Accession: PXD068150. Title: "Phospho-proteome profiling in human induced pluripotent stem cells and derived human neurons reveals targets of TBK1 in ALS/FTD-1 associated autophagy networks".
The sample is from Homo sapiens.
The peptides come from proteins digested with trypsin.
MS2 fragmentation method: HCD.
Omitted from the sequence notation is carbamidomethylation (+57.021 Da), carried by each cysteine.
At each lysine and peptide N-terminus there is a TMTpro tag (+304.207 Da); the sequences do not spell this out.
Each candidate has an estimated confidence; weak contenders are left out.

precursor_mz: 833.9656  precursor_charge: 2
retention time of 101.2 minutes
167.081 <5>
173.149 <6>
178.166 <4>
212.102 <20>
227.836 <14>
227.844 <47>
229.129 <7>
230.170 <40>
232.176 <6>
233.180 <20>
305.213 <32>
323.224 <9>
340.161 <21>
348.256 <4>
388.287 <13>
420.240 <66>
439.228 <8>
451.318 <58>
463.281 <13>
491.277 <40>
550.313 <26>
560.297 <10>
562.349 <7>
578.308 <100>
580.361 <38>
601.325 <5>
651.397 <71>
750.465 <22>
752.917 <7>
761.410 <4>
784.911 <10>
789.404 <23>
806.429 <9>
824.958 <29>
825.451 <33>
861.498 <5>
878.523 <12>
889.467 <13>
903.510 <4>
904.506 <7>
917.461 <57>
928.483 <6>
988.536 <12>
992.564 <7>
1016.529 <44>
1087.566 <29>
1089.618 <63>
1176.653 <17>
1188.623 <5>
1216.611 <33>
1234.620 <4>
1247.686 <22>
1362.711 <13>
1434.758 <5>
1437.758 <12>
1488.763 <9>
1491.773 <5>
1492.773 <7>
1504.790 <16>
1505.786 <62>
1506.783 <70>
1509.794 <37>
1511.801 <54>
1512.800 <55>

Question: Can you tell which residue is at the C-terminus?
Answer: Lysine, K.

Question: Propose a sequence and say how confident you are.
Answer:
  DASPNQVAEK [secure]

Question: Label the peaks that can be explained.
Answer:
ion	m/z
internal PN	212.102
cleaved tag	305.213
internal PNQ	340.161
b1	420.240
internal PNQV	439.228
y1	451.318
a2	463.281
b2	491.277
a3	550.313
b3-H2O	560.297
y2-H2O	562.349
b3	578.308
y2	580.361
y3	651.397
y4	750.465
a5	761.410
b5	789.404
parent-H2O^2	824.958
parent-NH3^2	825.451
y5-NH3	861.498
y5	878.523
a6	889.467
b6	917.461
a7	988.536
y6	992.564
b7	1016.529
b8	1087.566
y7	1089.618
y8	1176.653
b9	1216.611
y9	1247.686

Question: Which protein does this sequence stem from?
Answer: ER membrane protein complex subunit 8 (EMC8, O43402), residues 101 to 110.

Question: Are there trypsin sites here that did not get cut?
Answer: None present.

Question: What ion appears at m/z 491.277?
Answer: m/z 491.277 corresponds to b2, i.e. the first 2 residues (DA), charge 1+.

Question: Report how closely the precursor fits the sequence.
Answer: The calculated value is m/z 833.9664, and the resulting error is -1.0 ppm.